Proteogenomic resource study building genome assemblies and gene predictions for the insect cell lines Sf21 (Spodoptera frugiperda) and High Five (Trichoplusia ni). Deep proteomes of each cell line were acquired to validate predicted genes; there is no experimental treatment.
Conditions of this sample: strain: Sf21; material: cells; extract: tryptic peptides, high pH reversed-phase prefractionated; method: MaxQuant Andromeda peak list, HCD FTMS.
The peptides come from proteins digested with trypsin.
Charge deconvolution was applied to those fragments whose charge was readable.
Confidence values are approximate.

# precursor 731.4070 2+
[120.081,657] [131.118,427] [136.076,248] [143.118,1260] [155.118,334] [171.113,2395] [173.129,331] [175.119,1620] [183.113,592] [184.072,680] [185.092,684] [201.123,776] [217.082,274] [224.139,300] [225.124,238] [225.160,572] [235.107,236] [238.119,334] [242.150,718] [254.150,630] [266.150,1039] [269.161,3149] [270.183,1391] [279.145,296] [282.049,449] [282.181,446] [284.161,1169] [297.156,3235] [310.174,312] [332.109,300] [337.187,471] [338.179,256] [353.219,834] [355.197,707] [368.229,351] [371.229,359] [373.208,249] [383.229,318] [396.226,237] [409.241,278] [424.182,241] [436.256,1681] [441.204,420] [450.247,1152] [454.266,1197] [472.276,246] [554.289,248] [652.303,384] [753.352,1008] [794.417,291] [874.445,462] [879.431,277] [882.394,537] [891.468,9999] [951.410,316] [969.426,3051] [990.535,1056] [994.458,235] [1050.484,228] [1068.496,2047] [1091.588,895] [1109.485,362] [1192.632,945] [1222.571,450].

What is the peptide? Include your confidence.
AVVTTVPSANAIYR 99%

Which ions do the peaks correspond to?
- y8, 891.468
- b2, 171.113
- y1, 175.119
- b3, 270.183
- a2, 143.118
- b5-H2O, 454.266
- int. VPS, 284.161
- y9, 990.535
- int. VPS-H2O, 266.150
- y11, 1192.632
- y10, 1091.588
- b4-H2O, 353.219
- int. VT, 201.123
- int. VPSA, 355.197
- int. PS, 185.092
- int. VT-H2O, 183.113
- y8-NH3, 874.445
- b4, 371.229
- int. VT-CO, 173.129
- y7, 794.417
- y2, 338.179
- imm. Y, 136.076
- b5, 472.276

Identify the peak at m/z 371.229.
The ion at m/z 371.229 is b4, corresponding to the first 4 residues (AVVT), charge 1+.